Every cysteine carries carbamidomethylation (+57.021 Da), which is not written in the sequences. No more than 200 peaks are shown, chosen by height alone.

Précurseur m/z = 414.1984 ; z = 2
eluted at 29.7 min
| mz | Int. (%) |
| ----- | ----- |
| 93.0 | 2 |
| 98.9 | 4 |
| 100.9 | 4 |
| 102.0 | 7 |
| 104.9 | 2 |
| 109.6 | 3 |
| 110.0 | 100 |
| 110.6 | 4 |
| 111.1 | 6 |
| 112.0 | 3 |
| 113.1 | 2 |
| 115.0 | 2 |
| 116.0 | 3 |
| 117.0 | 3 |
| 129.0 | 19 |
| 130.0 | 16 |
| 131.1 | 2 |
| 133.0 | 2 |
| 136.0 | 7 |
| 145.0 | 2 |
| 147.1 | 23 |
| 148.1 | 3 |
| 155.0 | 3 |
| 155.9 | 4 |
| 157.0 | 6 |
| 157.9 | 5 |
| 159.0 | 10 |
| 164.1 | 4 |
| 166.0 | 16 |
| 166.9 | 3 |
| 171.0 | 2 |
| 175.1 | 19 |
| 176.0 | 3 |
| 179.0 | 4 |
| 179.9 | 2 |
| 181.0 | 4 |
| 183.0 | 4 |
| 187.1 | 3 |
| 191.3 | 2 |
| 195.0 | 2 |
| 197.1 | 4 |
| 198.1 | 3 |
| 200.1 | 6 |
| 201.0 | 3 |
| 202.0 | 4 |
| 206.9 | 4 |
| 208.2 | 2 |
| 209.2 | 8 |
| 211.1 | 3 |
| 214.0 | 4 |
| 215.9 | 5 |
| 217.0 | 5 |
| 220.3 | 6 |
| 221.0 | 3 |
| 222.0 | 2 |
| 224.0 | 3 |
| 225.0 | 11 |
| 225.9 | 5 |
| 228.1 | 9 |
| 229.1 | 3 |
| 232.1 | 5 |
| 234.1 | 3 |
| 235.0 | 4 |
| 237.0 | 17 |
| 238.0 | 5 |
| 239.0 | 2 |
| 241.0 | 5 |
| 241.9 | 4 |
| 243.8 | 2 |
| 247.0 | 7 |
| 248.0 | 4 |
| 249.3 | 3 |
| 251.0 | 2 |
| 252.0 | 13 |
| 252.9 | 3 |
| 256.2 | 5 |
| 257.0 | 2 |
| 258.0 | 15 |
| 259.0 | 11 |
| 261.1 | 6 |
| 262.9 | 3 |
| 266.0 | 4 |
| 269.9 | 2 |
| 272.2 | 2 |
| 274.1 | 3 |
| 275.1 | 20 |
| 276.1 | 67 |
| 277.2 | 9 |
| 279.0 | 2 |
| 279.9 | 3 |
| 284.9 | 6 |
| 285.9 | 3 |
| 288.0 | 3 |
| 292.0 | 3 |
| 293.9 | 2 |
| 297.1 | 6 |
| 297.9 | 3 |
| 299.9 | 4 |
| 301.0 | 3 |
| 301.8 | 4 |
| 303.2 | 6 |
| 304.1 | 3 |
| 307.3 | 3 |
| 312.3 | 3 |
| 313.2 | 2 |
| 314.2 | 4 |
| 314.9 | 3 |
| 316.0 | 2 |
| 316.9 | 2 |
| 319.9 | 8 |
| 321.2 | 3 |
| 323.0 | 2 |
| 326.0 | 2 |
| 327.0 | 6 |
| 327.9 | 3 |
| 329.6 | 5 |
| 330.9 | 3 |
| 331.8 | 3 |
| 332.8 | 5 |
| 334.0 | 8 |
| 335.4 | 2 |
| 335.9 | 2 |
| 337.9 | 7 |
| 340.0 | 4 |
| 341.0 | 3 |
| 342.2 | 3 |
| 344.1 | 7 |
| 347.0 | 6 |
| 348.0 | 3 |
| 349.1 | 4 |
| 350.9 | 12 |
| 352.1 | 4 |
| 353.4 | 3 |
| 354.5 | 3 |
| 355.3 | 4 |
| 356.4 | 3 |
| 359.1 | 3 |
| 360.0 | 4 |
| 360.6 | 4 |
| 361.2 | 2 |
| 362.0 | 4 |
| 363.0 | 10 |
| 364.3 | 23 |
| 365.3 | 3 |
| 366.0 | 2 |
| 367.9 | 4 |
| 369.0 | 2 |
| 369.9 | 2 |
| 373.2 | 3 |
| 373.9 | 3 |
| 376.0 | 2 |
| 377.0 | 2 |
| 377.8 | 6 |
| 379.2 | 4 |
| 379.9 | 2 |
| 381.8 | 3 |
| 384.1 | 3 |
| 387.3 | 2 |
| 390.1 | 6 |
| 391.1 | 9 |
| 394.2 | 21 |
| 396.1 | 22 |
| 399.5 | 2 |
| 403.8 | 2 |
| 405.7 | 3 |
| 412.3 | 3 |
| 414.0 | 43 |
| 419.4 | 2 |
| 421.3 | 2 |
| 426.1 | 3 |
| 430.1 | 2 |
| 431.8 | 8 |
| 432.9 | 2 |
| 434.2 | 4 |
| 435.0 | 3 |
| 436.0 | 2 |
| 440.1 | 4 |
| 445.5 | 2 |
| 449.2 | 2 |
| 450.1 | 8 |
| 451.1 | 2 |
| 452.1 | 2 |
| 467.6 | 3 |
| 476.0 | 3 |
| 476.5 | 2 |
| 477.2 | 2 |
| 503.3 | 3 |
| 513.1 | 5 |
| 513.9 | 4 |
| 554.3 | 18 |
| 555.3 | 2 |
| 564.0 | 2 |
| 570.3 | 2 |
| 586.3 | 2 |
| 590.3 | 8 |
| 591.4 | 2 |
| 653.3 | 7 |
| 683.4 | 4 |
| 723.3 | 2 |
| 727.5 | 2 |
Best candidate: SSVYDTR
Estimated confidence: firm
Modified residues: none
Monoisotopic mass: 826.3821 Da
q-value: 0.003
Precursor neutral mass: 826.382 Da
Specificity: one end was not made by the enzyme
Marked peaks:
  276.1 y2
  391.1 y3
  554.3 y4
  147.1 a2
  175.1 y1 or b2
  136.0 imm. Y
  555.3 y4 isotope

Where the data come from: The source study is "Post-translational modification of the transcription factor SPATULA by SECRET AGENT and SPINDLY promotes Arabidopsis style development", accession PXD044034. Organism: Arabidopsis thaliana. The sample: material: inflorescence. Protein digestion was performed with trypsin. Spectra were recorded on Orbitrap Fusion using HCD fragmentation. The fragment scans are low resolution (about ±0.5 m/z).